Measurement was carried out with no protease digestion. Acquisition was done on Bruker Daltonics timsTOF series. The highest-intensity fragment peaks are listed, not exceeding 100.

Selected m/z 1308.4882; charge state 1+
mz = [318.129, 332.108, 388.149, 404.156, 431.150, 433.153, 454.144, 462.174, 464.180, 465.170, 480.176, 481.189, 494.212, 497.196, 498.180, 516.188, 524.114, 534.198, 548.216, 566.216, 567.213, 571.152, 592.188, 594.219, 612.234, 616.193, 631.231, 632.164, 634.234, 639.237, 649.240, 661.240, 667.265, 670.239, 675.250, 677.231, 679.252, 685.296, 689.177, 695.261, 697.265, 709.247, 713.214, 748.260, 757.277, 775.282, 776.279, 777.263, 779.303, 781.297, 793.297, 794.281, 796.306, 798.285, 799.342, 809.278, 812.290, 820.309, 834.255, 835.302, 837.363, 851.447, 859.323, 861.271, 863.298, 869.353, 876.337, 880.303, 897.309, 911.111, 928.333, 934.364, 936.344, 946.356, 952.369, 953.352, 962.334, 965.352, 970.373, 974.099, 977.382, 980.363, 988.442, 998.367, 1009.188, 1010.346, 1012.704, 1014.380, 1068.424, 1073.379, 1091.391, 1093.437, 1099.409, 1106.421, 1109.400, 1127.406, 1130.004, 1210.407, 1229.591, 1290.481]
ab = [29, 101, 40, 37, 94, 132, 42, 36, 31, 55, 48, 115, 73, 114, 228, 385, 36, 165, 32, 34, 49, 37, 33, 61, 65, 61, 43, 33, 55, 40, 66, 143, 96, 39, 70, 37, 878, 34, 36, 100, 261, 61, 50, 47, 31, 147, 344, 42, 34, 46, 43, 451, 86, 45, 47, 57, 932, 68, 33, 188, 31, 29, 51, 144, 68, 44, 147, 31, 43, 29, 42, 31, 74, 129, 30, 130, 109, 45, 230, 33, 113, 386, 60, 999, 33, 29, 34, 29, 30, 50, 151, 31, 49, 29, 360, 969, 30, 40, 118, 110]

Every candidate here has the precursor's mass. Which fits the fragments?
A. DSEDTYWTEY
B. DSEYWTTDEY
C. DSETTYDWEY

The answer is C. How many b and y ions does each candidate match? 6 for A, 5 for B and 13 for C.

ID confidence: 99%
Peak labels:
- 497.196: y(3)
- 612.234: y(4)
- 775.282: y(5)
- 876.337: y(6)
- 977.382: y(7)
- 1106.421: y(8)
- 332.108: b(3)
- 433.153: b(4)
- 534.198: b(5)
- 697.265: b(6)
- 812.290: b(7)
- 998.367: b(8)
- 1127.406: b(9)
- 594.219: y(4)-H2O
- 757.277: y(5)-H2O
- 516.188: b(5)-H2O
- 679.252: b(6)-H2O
- 794.281: b(7)-H2O
- 980.363: b(8)-H2O
- 1109.400: b(9)-H2O
- 970.373: a(8)
- 1099.409: a(9)
- 1290.481: prec-H2O
- 318.129: int. SET
- 431.150: int. DWE
- 465.170: int. YDW
- 481.189: int. TTYD
- 566.216: int. TYDW